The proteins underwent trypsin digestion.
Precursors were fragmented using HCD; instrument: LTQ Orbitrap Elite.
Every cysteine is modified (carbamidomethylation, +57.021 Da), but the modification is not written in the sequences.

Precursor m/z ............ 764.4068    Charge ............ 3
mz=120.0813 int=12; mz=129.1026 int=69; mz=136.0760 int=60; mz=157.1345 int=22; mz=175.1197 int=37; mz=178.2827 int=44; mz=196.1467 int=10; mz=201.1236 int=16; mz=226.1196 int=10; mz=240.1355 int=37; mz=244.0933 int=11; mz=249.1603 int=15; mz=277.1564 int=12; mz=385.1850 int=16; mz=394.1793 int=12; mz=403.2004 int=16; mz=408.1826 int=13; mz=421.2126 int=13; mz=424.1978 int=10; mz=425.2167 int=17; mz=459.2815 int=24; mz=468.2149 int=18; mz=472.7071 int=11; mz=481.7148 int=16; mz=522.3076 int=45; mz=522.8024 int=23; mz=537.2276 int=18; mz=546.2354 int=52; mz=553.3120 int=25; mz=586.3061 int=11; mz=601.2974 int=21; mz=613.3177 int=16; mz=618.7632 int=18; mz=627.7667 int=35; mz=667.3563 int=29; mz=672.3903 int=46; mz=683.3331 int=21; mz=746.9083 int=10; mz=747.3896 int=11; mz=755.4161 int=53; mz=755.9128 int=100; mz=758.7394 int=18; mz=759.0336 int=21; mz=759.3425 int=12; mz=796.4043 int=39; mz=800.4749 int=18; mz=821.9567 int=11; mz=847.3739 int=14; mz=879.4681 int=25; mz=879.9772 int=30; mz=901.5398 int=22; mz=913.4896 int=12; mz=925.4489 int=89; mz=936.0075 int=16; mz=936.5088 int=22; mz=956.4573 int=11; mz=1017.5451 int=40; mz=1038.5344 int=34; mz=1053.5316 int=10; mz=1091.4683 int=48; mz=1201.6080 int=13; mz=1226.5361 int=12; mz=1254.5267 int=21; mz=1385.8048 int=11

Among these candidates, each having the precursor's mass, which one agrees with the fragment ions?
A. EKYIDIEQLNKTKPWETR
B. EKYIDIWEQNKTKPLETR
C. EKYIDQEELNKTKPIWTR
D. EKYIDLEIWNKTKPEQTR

C, that is, EKYIDQEELNKTKPIWTR.

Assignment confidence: 99%
What each peak is:
y1	175.1197
y5	672.3903
y6	800.4749
y7	901.5398
y11	1385.8048
y13^2	821.9567
y14^2	879.4681
y15^2	936.0075
y16^2	1017.5451
b3	421.2126
b2-18	240.1355
b3-18	403.2004
parent-17^3	758.7394
imm. Y	136.0760
y14^2 isotope	879.9772
y15^2 isotope	936.5088
Probable second peptide in the scan: EDHGRGYFEYIEENKYSR/3 at m/z 764.68, with y3 425.2167, y4 553.3120, y5 667.3563, y6 796.4043, y7 925.4489, y8 1038.5344, b9 1091.4683, b10 1254.5267